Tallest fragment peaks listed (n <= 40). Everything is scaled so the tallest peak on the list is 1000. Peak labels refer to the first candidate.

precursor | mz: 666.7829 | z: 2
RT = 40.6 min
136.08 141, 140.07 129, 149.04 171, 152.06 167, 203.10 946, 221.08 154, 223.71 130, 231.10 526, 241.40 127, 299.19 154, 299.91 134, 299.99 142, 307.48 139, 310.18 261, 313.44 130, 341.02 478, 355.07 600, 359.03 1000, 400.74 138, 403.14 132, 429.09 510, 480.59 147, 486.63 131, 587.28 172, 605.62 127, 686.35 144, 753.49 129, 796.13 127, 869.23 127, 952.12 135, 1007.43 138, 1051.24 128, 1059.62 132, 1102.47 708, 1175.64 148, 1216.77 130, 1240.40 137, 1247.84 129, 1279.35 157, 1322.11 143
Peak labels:
310.18	y2
587.28	y4
686.35	y5
1102.47	y9
231.10	b2
403.14	b4
203.10	a2
136.08	imm Y
Sequences that fit:
- TEGDDEVNYYK 99%
Mods: none
Molecular formula: C57H81N13O24
Precursor error: -0.4 ppm
Bonds covered: 5 of 10
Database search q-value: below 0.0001
From protein: Lupus La protein (CHLRE_17g724200v5, A0A2K3CQH8)
Position in protein: 397-407
Protein's organism: Chlamydomonas reinhardtii
Observed mass: 1331.551 Da

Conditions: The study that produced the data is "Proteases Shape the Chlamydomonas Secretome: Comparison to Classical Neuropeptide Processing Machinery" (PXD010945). Source organism: Chlamydomonas reinhardtii. Experimental condition: material: soluble secretome of mating gametes; extract: SDS-PAGE gel slice, tryptic digest. Digestion of the proteins employed trypsin. MS instrument: Orbitrap Fusion.